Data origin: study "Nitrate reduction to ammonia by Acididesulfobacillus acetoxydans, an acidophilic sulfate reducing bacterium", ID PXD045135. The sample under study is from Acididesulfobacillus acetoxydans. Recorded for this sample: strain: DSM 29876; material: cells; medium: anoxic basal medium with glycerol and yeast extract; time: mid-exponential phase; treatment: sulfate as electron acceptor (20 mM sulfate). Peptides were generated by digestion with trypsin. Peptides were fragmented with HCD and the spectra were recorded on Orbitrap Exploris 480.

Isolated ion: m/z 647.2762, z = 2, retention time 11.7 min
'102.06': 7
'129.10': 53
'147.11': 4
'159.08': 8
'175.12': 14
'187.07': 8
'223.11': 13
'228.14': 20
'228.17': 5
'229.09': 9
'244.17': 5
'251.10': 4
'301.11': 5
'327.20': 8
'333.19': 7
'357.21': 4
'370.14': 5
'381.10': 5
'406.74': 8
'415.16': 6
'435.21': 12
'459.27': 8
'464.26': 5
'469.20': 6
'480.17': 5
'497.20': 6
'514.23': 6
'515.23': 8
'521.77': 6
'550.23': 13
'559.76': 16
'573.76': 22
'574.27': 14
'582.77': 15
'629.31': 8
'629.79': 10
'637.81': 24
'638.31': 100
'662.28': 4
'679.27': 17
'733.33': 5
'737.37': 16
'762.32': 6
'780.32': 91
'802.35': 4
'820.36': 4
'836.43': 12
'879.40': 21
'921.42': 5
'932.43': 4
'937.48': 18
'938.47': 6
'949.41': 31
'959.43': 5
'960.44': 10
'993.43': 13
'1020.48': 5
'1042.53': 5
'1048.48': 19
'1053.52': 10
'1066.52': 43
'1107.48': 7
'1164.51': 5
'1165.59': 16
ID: GENNVTEDMER
Confidence in the match: 0.99
Close rivals: n/a
Modifications: none
Precursor mass error: +5.8 ppm
Share of listed intensity explained: 27%
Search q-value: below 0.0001
Source protein: UBA-like (DEACI_1283, A0A8S0Y4Z3)
Location: 47-57
Residues whose order the peaks leave open: G1-E2, M9-E10
Peak annotations:
m/z 175.12: y1
m/z 435.21: y3
m/z 550.23: y4
m/z 679.27: y5
m/z 780.32: y6
m/z 879.40: y7
m/z 993.43: y8
m/z 1107.48: y9
m/z 187.07: b2
m/z 301.11: b3
m/z 415.16: b4
m/z 514.23: b5
m/z 497.20: b5-NH3
m/z 159.08: a2
m/z 102.06: immonium E
Apparently also in the isolation window: KVETVYDNVAR, charge 2, m/z 647.35; its peaks: b3 357.21, y4 459.27, y6 737.37, y7 836.43, y8 937.48, y9 1066.52, y10 1165.59